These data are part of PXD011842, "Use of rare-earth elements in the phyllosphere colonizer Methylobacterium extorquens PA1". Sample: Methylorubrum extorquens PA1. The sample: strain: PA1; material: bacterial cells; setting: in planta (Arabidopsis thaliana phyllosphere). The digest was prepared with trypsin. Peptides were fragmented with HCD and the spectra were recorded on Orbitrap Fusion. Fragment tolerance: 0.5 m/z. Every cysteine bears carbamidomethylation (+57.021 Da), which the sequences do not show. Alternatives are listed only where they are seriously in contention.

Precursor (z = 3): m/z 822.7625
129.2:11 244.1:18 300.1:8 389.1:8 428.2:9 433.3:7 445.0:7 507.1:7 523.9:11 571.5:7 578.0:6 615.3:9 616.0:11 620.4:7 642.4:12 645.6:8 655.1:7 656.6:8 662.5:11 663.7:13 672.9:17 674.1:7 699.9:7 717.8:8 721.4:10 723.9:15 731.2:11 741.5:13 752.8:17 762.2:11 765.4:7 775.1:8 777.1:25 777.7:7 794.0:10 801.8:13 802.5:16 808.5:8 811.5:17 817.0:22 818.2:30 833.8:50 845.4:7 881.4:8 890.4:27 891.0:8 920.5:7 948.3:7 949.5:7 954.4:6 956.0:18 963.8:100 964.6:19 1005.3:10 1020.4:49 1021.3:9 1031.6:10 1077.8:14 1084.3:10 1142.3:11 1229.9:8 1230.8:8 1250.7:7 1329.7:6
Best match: ALDKIFILHADHEQNASTSTVR
Probability correct: 90%
Next best: none
Modifications: none | Chemical formula: C107H172N32O35 | Precursor mass error: -0.2 ppm | Share of listed intensity explained: 39% | Bonds covered: 10 of 21 | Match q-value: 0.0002 | Precursor neutral mass: 2465.266 Da | Residues whose order the peaks leave open: A1-D3, H9-A10, H12-E13, Q14-N15, A16-R22
Interpreted peaks:
mz,ion
963.8,y17^2+
833.8,y15^2+
1020.4,y18^2+
890.4,y16^2+
777.1,y14^2+
752.8,b13^2+
672.9,y12^2+
721.4,y7
1084.3,y19^2+
428.2,b4
615.3,y11^2+
300.1,b3
954.4,y17-H2O^2+